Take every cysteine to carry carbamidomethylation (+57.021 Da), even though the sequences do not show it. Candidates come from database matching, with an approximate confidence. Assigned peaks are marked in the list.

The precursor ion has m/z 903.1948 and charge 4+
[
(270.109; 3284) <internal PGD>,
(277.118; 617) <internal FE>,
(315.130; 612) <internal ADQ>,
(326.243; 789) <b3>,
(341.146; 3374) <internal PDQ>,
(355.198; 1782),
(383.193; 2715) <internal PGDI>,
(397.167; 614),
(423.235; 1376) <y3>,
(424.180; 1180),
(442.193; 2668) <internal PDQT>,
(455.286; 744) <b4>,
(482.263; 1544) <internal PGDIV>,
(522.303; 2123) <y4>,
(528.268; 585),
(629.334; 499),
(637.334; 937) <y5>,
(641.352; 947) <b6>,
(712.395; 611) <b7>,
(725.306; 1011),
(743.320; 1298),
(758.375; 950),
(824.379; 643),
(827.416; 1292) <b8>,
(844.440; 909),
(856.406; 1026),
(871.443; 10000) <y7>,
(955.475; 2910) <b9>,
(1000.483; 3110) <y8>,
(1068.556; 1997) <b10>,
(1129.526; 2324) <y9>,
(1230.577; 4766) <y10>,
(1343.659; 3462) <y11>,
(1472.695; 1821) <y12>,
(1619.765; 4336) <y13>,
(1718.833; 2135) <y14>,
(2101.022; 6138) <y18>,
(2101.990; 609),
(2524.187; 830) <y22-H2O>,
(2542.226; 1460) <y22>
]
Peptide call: IVIEGEADQLPDQTPGDIVFELTEEPHDVFTR (firm)
PTMs: none; Calculated mass: 3608.7522 Da; Mass error: -0.6 ppm; Intensity explained: 86%; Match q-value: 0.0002

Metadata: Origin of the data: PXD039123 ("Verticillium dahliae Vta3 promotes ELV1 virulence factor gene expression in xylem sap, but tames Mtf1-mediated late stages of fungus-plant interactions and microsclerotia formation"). The sample derives from Verticillium dahliae JR2. Protease for the digest: trypsin. Spectrometer: Q Exactive HF. Fragments with a clear isotope pattern were recalculated as singly charged ions.